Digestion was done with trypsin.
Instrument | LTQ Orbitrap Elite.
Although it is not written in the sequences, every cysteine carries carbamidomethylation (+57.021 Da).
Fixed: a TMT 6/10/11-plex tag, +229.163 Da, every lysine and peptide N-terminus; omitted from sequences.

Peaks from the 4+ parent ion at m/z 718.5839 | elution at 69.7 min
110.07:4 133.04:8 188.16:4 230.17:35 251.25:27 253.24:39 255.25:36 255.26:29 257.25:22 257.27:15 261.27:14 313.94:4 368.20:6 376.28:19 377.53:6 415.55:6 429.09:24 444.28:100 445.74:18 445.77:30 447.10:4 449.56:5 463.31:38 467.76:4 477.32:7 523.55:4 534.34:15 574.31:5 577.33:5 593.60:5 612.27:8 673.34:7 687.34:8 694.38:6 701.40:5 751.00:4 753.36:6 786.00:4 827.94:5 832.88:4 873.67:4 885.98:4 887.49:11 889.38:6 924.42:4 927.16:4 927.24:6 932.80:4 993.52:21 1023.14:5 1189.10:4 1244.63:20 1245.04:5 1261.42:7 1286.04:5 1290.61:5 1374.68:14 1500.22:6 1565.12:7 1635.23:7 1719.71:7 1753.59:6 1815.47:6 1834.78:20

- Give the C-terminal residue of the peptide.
  Lysine, i.e. K.

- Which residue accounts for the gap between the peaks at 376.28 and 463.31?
  They sit 87.03 apart, and that matches serine (S) (residue mass 87.03).

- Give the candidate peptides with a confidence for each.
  {"MCKDHNECEDGIDDCASK": "99%"}

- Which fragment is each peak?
  m/z 463.31: y2+
m/z 230.17: whole tag
m/z 993.52: b4+
m/z 1834.78: b11+
m/z 1244.63: b6+
m/z 376.28: y1+
m/z 534.34: y3+
m/z 612.27: b11+++
m/z 133.04: Imm-C(cam)
m/z 687.34: b7++
m/z 377.53: b5+++
m/z 889.38: b10++
m/z 694.38: y4+
m/z 415.55: b6+++
m/z 924.42: y6+
m/z 110.07: Imm-H

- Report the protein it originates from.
  Fibrillin-1 (A0A3Q2E0A0), residues 2215 to 2232.